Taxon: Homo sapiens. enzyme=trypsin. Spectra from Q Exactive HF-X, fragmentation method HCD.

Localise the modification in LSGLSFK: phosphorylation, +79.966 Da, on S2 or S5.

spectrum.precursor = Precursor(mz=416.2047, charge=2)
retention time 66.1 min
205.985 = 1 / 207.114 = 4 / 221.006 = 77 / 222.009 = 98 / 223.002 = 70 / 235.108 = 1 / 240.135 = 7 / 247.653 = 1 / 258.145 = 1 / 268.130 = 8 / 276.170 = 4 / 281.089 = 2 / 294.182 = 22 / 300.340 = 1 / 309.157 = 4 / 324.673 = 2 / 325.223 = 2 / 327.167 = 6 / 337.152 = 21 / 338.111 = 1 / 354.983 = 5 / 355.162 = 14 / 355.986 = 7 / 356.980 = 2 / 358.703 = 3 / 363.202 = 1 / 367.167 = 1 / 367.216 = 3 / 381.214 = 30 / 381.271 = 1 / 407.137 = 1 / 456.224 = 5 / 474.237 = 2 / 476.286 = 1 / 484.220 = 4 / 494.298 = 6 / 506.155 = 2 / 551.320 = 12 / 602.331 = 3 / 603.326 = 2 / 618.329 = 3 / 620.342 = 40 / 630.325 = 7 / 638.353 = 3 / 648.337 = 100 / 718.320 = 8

Agreement with y3 at 381.214, y4 at 494.298 and y5 at 551.320 is found for S2 but not for S5. LS[Phospho]GLSFK, with S2 as the site.

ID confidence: 0.99
Peak annotations: {"294.182": "y2", "381.214": "y3", "494.298": "y4", "247.653": "y4 2+", "551.320": "y5", "718.320": "y6", "281.089": "b2", "338.111": "b3", "276.170": "y2-H2O", "363.202": "y3-H2O", "476.286": "y4-H2O", "620.342": "y6-H3PO4", "240.135": "b3-H3PO4", "367.216": "precursor-H3PO4 2+", "258.145": "internal-GLS"}